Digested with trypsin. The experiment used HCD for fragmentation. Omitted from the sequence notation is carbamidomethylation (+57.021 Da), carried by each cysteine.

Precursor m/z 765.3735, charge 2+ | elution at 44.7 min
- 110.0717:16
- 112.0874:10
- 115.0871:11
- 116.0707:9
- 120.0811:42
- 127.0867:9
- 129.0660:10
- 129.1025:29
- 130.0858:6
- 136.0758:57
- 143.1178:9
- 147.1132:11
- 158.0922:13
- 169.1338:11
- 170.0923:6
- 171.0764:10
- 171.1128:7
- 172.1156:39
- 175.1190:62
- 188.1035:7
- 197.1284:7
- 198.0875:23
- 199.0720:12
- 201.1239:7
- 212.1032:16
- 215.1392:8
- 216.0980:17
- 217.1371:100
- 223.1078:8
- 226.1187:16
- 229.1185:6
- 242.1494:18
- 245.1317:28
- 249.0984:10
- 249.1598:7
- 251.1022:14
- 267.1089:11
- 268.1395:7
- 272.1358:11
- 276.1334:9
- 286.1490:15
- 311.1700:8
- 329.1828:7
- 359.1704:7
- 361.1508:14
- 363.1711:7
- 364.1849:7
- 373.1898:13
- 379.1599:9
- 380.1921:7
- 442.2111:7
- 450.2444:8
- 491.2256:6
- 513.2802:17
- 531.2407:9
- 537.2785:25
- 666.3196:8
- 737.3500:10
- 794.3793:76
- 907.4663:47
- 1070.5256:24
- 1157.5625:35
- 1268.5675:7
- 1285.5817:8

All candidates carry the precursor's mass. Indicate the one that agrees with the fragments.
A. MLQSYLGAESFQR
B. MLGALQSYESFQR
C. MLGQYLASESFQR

Best fit: A
Matched b and y ion counts: 11 for A, 7 for B and 5 for C.

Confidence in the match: 99%
Fragment ions: 175.1190 y1 | 450.2444 y3 | 537.2785 y4 | 666.3196 y5 | 737.3500 y6 | 794.3793 y7 | 907.4663 y8 | 1070.5256 y9 | 1157.5625 y10 | 245.1317 b2 | 373.1898 b3 | 158.0922 y1-NH3 | 286.1490 y2-NH3 | 442.2111 b4-H2O | 217.1371 a2 | 129.0660 GA internal | 143.1178 LG-CO internal | 171.1128 LG internal | 188.1035 QS-CO internal | 198.0875 QS-H2O internal | 216.0980 QS internal | 223.1078 SY-CO internal | 242.1494 LQ internal | 251.1022 SY internal | 276.1334 FQ internal | 311.1700 LQS-H2O internal | 329.1828 LQS internal | 361.1508 QSY-H2O internal | 364.1849 SYL internal | 379.1599 QSY internal | 112.0874 Imm-R-NH3 | 120.0811 Imm-F | 136.0758 Imm-Y